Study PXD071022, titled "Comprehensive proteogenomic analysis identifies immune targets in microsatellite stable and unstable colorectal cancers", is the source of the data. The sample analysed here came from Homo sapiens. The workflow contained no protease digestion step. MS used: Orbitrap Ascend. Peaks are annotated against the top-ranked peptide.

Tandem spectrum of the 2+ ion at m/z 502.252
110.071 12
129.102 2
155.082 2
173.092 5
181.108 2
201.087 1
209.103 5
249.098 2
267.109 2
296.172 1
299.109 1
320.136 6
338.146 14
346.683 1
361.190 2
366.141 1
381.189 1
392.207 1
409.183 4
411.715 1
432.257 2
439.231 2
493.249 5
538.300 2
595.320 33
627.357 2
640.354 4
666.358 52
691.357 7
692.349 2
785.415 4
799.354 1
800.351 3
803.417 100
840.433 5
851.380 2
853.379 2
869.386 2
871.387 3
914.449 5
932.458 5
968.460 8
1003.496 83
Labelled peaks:
| m/z | ion |
|---|---|
| 110.071 | imm. H |
| 173.092 | a2+ |
| 181.108 | HA-CO internal |
| 201.087 | b2+ |
| 209.103 | HA internal |
| 249.098 | EH-H2O internal |
| 267.109 | EH internal |
| 320.136 | b3-H2O+ |
| 338.146 | b3+ |
| 361.190 | b7++ |
| 381.189 | a4+ |
| 409.183 | b4+ |
| 411.715 | b8++ |
| 439.231 | y3+ |
| 493.249 | prec-H2O++ |
| 538.300 | y4+ |
| 595.320 | y5+ |
| 666.358 | y6+ |
| 803.417 | y7+ |
| 914.449 | y8-H2O+ |
| 932.458 | y8+ |
| 1003.496 | prec+ |
Matches:
1. AEHAGVRTY 99%
Modifications: none
Formula: C43H66N14O14
Calculated monoisotopic mass: 1002.4883 Da
Matched intensity: 86%
From protein: Pleckstrin homology domain-containing family A member 6 (PLEKHA6, Q9Y2H5)
Location: 128-136
Organism: Homo sapiens
Measured neutral mass: 1002.489 Da